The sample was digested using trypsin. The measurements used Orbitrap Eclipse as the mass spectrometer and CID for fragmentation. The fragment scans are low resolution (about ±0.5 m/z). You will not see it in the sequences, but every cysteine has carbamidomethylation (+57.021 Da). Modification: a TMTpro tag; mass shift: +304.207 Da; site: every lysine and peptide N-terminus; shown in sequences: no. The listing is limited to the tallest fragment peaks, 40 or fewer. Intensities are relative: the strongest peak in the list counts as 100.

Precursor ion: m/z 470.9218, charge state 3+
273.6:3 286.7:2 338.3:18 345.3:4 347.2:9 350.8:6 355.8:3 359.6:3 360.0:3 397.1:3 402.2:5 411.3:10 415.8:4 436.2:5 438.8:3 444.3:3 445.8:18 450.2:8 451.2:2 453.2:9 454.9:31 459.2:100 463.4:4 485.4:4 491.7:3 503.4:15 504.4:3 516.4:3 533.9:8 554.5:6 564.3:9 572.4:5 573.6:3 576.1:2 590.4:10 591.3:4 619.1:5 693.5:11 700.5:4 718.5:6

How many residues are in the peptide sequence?
Peptide length = 11 residues.

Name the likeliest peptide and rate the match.
SATEQSGTGIR, probability 0.99

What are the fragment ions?
345.3 [y3], 347.2 [b4 2+], 411.3 [b5 2+], 445.8 [b6-H2O 2+], 454.9 [b6 2+], 463.4 [b2], 503.4 [y5], 504.4 [y5 isotope], 564.3 [b3], 590.4 [y6], 591.3 [y6 isotope], 693.5 [b4], 718.5 [y7]

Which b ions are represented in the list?
b2, b3, b4, b5 and b6.

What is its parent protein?
Apoptosis-inducing factor 1, mitochondrial (Aifm1, Q9Z0X1), residues 518 to 528 (other genes whose proteins hold it: 1).